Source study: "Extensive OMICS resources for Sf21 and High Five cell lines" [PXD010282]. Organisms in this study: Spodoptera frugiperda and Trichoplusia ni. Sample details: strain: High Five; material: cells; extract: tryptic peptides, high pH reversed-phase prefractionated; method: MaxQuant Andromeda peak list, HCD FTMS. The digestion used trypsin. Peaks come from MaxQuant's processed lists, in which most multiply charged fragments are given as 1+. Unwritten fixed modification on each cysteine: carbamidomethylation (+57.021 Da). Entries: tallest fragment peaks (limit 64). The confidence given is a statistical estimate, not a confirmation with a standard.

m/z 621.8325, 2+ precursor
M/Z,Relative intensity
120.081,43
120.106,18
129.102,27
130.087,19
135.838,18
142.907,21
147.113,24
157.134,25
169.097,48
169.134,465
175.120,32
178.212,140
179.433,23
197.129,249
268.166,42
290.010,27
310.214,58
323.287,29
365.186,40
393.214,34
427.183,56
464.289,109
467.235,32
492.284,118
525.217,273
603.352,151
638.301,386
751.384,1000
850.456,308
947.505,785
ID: (pyro)-QLAPVLICSMK 0.99
Modified residues: cyclisation to pyroglutamate on the N-terminus | Mass error: -0.6 ppm | Bond coverage: 7 of 10 | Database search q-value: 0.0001 | Measured neutral mass: 1241.650 Da
Peak assignments: 147.113 [y1], 365.186 [y3], 525.217 [y4], 638.301 [y5], 751.384 [y6], 850.456 [y7], 947.505 [y8], 393.214 [b4], 492.284 [b5], 129.102 [y1-H2O], 130.087 [y1-NH3], 197.129 [a2], 268.166 [a3], 464.289 [a5], 169.097 [internal-AP], 310.214 [internal-PVL]